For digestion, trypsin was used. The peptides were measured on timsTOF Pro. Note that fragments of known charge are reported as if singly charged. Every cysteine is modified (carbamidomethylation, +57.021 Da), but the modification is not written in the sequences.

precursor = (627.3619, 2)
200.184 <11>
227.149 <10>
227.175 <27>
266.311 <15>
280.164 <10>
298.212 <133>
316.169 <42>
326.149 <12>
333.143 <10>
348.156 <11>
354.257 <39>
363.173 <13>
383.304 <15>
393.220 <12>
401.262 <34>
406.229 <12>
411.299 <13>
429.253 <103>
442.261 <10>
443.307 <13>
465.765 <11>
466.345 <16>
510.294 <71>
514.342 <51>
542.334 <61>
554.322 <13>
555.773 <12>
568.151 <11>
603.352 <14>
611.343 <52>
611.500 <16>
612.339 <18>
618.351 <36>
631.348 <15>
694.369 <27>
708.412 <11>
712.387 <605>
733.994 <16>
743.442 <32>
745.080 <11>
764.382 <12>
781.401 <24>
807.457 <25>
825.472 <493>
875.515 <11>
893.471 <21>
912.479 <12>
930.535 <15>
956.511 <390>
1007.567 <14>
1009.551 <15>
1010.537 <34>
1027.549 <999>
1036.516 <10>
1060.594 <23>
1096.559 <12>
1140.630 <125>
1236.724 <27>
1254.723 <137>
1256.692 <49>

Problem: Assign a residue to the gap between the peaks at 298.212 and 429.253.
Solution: Peak-to-peak difference 131.041; matches methionine (M), residue mass 131.040.

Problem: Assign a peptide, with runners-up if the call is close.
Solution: LLAMLTTYVTK, probability 99%

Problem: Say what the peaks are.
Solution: 510.29 [y4], 611.34 [y5], 712.39 [y6], 825.47 [y7], 956.51 [y8], 1027.55 [y9], 1140.63 [y10], 227.18 [b2], 298.21 [b3], 429.25 [b4], 542.33 [b5], 807.46 [y7-H2O], 514.34 [a5], 618.35 [parent-H2O^2], 316.17 [int. LAM]

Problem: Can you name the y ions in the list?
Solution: y4, y5, y6, y7, y8, y9 and y10.

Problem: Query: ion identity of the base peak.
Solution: The signal at m/z 1027.549 is annotated y9: the last 9 residues (AMLTTYVTK), charge 1+.

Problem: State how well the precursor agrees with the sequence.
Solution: Calculation gives m/z 627.3623, hence an error of -0.7 ppm.

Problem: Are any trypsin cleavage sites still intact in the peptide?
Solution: The peptide contains none.